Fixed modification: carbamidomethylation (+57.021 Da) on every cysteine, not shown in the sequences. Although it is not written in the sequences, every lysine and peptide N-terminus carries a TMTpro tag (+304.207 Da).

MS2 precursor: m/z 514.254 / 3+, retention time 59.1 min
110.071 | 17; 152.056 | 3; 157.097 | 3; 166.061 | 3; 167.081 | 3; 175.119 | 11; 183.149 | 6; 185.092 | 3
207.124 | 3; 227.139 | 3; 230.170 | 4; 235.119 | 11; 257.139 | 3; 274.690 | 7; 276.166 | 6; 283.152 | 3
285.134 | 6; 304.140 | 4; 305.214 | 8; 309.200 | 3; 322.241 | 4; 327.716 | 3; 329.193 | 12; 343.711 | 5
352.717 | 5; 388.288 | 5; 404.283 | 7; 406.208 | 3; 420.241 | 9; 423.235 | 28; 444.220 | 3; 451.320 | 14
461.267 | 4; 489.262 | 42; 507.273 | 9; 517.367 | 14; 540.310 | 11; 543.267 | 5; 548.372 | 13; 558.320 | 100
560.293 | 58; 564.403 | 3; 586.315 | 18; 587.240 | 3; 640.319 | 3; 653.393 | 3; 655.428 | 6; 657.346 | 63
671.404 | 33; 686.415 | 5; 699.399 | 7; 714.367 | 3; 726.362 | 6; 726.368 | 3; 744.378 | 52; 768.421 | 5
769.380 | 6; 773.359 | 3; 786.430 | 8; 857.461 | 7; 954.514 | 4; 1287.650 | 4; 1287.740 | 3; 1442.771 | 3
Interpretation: DS(+79.97)PISPHFTR
Assignment confidence: very high
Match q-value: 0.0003; Protein match: Lipopolysaccharide-responsive and beige-like anchor protein (Lrba, Q9ESE1); Residues: 978-987; Precursor neutral mass: 1539.740 Da
Annotation:
110.071 | 17 "immonium H"; 152.056 | 3 "?"; 157.097 | 3 "SP-CO internal"; 166.061 | 3 "?"; 167.081 | 3 "SP-H2O internal"; 175.119 | 11 "y_1"; 183.149 | 6 "?"; 185.092 | 3 "SP internal"
207.124 | 3 "PH-CO internal"; 227.139 | 3 "?"; 230.170 | 4 "?"; 235.119 | 11 "PH internal"; 257.139 | 3 "HF-CO internal"; 274.690 | 7 "?"; 276.166 | 6 "y_2"; 283.152 | 3 "?"
285.134 | 6 "HF internal"; 304.140 | 4 "?"; 305.214 | 8 "whole tag"; 309.200 | 3 "?"; 322.241 | 4 "?"; 327.716 | 3 "?"; 329.193 | 12 "?"; 343.711 | 5 "?"
352.717 | 5 "?"; 388.288 | 5 "?"; 404.283 | 7 "?"; 406.208 | 3 "y_3-NH3"; 420.241 | 9 "b_1"; 423.235 | 28 "y_3"; 444.220 | 3 "?"; 451.320 | 14 "?"
461.267 | 4 "?"; 489.262 | 42 "b_2-H3PO4"; 507.273 | 9 "?"; 517.367 | 14 "?"; 540.310 | 11 "?"; 543.267 | 5 "y_4-NH3"; 548.372 | 13 "?"; 558.320 | 100 "?"
560.293 | 58 "y_4"; 564.403 | 3 "?"; 586.315 | 18 "b_3-H3PO4"; 587.240 | 3 "b_2"; 640.319 | 3 "y_5-NH3"; 653.393 | 3 "?"; 655.428 | 6 "?"; 657.346 | 63 "y_5"
671.404 | 33 "?"; 686.415 | 5 "?"; 699.399 | 7 "b_4-H3PO4"; 714.367 | 3 "?"; 726.362 | 6 "?"; 726.368 | 3 "y_6-H2O"; 744.378 | 52 "y_6"; 768.421 | 5 "?"
769.380 | 6 "?"; 773.359 | 3 "?"; 786.430 | 8 "b_5-H3PO4"; 857.461 | 7 "y_7"; 954.514 | 4 "y_8"; 1287.650 | 4 "?"; 1287.740 | 3 "?"; 1442.771 | 3 "?"

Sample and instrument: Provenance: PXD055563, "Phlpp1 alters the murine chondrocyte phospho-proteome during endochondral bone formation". The specimen is from Mus musculus. Experimental condition: material: chondrocytes; extract: phosphopeptide enriched (Fe-NTA); fraction: 02. Digestion enzyme: trypsin. Instrument = Orbitrap Fusion Lumos.